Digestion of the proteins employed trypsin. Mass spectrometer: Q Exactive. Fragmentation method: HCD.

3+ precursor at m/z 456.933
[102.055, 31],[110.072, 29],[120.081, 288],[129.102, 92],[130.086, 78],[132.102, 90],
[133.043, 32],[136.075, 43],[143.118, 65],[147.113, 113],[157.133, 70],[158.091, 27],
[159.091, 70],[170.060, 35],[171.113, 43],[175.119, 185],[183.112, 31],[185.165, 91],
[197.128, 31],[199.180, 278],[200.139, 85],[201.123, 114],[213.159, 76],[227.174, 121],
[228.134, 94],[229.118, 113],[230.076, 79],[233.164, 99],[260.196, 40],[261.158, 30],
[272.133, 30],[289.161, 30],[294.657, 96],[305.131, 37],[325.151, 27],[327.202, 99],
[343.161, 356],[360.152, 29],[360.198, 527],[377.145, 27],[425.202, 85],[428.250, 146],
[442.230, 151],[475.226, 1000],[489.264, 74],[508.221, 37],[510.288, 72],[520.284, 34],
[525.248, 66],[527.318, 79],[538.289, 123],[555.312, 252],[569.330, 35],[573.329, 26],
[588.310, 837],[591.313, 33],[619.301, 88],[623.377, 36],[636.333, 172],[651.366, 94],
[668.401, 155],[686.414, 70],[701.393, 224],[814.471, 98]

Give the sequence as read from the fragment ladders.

The precursor ion (m/z 456.933, charge 3+) has a neutral mass of 1367.777 Da.

y fragments, read from the C-terminus, starting with one water and one proton (19.018):
y1 175.119: +156.101 = R
y2 289.161: +114.042 = N
y3 360.198: +71.037 = A
y4 475.226: +115.028 = D
y5 588.310: +113.084 = L/I
y6 701.393: +113.083 = L/I
y7 814.471: +113.078 = L/I
Last y ion to MH+: 554.31 = residues left unassigned

We read the b series from the N-terminus, starting from a proton (1.007):
b2 229.118: +228.111 = a mass that would fit D + L/I, or E + V, or M + P
b3 343.161: +114.043 = N
b5 555.312: +212.151 = a mass that would fit L/I + V
b6 668.401: +113.089 = L/I

The steps fix (228.111 Da)N(212.151 Da)LLLDANR, where a mass stands for residues that they leave open. I and L are not distinguished.

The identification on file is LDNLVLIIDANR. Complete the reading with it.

LD weighs 228.111, for the gap of 228.111.
LV weighs 212.152, for the gap of 212.151.
Total: 1367.777 Da calculated, 1367.777 Da from the precursor.

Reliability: 0.90
Other candidates: LDNVLLIIDANR (confidence 0.05)
Explained peaks (best match):
* 158.091 = y1-NH3+
* 175.119 = y1+
* 185.165 = int. LV-CO
* 199.180 = int. LI-CO
* 200.139 = int. NL-CO
* 201.123 = a2+
* 213.159 = int. LV
* 227.174 = int. LI
* 228.134 = int. NL
* 229.118 = b2+
* 230.076 = int. DN
* 272.133 = y2-NH3+
* 289.161 = y2+
* 294.657 = y5++
* 325.151 = b3-H2O+
* 327.202 = int. NLV
* 343.161 = b3+
* 360.198 = y3+
* 442.230 = int. DNLV
* 475.226 = y4+
* 527.318 = a5+
* 538.289 = b5-NH3+
* 555.312 = b5+
* 588.310 = y5+
* 651.366 = b6-NH3+
* 668.401 = b6+
* 701.393 = y6+
* 814.471 = y7+